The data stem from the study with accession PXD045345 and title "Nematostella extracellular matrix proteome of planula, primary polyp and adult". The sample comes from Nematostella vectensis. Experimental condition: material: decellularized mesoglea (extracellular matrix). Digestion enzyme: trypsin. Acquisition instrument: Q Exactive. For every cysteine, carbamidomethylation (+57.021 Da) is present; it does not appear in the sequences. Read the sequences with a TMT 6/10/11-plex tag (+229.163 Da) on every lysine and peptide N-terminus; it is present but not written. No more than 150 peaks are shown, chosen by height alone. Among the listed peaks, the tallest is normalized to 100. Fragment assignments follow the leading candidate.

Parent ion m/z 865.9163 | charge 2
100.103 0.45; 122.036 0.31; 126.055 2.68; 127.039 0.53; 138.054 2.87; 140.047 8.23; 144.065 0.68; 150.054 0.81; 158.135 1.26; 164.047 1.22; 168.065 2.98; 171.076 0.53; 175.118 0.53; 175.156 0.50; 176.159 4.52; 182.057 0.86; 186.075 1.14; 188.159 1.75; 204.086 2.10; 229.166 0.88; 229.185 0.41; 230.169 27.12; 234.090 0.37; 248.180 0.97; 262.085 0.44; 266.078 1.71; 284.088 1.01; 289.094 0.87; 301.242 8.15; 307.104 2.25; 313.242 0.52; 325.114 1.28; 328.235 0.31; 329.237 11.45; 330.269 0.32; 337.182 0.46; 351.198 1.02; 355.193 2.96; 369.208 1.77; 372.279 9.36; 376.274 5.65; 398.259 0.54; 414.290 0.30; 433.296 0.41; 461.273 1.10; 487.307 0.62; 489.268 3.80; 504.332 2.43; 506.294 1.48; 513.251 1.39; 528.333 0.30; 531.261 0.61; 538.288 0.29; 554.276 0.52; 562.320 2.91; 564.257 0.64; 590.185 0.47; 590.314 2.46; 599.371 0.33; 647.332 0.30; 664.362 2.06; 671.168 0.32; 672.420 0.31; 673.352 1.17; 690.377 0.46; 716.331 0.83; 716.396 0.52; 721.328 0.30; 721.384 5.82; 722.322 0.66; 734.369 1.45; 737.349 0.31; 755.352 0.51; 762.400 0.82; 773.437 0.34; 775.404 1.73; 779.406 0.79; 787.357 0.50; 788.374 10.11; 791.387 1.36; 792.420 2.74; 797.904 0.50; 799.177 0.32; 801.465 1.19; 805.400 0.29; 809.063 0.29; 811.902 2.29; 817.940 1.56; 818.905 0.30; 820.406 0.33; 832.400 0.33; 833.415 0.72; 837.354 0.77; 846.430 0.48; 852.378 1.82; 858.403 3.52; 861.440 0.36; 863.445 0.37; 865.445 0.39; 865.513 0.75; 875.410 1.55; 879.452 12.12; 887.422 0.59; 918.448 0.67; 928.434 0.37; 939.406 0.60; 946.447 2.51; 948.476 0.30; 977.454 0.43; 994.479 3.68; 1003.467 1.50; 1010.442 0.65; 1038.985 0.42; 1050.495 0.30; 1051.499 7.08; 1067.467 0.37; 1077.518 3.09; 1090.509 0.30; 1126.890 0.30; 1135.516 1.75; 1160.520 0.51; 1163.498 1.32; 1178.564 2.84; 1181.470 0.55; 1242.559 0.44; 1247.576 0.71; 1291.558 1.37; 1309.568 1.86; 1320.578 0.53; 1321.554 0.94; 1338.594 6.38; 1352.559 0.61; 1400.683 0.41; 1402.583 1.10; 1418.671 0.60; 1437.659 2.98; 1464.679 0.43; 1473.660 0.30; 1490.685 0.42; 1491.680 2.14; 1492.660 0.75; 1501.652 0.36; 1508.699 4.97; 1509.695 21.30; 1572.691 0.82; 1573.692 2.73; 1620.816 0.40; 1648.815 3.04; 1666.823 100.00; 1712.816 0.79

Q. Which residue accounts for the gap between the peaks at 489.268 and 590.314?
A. Difference 101.046, in line with threonine (T) (residue mass 101.048).

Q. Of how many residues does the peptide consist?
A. The peptide has 11 residues.

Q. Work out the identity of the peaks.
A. 376.274 (y1), 504.332 (y2), 664.362 (y3), 721.384 (y4), 792.420 (y5), 879.452 (y6), 994.479 (y7), 1242.559 (y9), 1402.583 (y10), 329.237 (b1), 489.268 (b2), 590.314 (b3), 737.349 (b4), 852.378 (b5), 939.406 (b6), 1010.442 (b7), 1067.467 (b8), 487.307 (y2-NH3), 647.332 (y3-NH3), 861.440 (y6-H2O), 977.454 (y7-NH3), 1077.518 (y8-CH4SO), 1178.564 (y9-CH4SO), 1338.594 (y10-CH4SO), 673.352 (b4-CH4SO), 788.374 (b5-CH4SO), 875.410 (b6-CH4SO), 946.447 (b7-CH4SO), 1003.467 (b8-CH4SO), 1163.498 (b9-CH4SO), 1291.558 (b10-CH4SO), 301.242 (a1), 461.273 (a2), 562.320 (a3), 289.094 (int AGC), 230.169 (intact tag)

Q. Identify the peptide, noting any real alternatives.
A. VCTM(+15.99)DSAGCQK
Chance of being right: 0.99

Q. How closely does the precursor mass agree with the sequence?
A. The m/z calculates to 865.9174, so the error is -1.3 ppm.

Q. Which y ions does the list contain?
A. y1, y2, y3, y4, y5, y6, y7, y9 and y10.

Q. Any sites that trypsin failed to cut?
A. None present.